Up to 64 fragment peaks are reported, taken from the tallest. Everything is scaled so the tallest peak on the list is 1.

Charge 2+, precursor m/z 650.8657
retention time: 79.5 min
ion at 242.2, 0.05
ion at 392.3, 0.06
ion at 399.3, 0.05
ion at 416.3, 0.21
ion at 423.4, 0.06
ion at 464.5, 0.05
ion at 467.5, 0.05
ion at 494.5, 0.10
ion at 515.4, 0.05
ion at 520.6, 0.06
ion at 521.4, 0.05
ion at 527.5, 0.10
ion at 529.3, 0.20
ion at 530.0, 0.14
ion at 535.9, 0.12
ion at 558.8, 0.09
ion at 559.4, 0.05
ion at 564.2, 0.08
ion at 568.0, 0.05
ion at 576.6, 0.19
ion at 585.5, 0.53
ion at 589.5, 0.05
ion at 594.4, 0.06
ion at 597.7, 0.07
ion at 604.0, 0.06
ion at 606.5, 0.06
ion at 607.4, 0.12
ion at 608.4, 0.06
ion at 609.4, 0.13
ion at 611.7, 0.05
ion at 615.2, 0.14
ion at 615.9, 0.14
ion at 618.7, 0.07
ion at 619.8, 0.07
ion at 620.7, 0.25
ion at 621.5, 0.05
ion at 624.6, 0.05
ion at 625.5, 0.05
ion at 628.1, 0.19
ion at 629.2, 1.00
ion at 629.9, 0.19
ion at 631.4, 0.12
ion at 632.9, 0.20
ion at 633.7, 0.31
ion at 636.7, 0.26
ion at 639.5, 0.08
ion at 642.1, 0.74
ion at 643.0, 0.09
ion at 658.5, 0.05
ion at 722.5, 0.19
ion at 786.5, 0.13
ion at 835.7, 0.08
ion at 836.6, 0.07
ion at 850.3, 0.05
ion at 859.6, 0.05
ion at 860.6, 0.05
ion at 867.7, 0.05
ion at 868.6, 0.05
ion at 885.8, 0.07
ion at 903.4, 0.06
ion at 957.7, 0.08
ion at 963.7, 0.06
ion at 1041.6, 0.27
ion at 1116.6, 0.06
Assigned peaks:
mz,ion
242.2,y2-18
399.3,y3-17
416.3,y3
515.4,b4
529.3,y4
535.9,y8(2+)
585.5,b9(2+)
642.1,prec-18(2+)
658.5,y5
786.5,y6
957.7,y7
1041.6,b8
Peptide: TEIK[+43.0058]QELRQL (confidence 70%); or [+43.0058]-TEIKQELRQL (confidence 20%)
Same sequence; the site is what is uncertain.
Protein: 2,3,4,5-tetrahydropyridine-2,6-dicarboxylate N-acetyltransferase (dapH, O34981)
Measured neutral mass: 1299.717 Da

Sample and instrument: The biological source of the sample is Bacillus subtilis subsp. subtilis str. 168. Digestion enzyme: trypsin. Fragmentation type: CID. Fragment m/z values are accurate only to about 0.5.